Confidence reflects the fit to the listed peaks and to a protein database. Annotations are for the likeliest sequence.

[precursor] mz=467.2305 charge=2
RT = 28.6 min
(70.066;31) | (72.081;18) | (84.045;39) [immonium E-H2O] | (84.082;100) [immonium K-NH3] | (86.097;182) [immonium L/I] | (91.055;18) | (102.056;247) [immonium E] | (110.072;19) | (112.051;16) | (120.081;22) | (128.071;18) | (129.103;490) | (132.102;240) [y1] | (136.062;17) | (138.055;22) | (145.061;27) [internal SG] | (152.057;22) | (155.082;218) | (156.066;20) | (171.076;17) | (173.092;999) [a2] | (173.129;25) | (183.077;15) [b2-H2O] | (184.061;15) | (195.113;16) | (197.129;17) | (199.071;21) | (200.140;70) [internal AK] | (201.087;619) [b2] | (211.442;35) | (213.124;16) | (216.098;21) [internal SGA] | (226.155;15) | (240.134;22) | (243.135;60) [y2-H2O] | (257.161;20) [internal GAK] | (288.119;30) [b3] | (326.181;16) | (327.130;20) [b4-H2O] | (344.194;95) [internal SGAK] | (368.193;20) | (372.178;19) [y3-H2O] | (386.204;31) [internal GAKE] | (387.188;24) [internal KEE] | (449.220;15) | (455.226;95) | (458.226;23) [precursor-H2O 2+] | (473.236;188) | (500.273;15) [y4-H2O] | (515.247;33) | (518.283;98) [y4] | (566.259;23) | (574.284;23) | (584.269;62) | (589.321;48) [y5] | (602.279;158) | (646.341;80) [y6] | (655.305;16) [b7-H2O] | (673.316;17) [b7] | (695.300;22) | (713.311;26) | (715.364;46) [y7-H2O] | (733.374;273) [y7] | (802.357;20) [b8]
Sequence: AESGAKEEL - 0.99
Mods: none | Elemental formula: C38H64N10O17 | Calculated mass: 932.4451 Da | Share of listed intensity explained: 66% | Bonds covered: 6 of 8 | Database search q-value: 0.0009 | Protein: Myristoylated alanine-rich C-kinase substrate (MARCKS, P29966) | Residues: 50-58 | Species: Homo sapiens | Precursor neutral mass: 932.446 Da | Residues whose order the peaks leave open: A1-E2, K6-E7

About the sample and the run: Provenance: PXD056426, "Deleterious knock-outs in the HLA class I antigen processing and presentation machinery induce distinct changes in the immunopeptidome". The biological material was derived from Homo sapiens. Conditions of this sample: strain: HAP1; material: cultured cells; extract: HLA class I immunopeptides (W6/32 immunoprecipitation). The peptides were analyzed without enzymatic digestion. For these measurements the instrument was Q Exactive HF and fragmentation was done by HCD.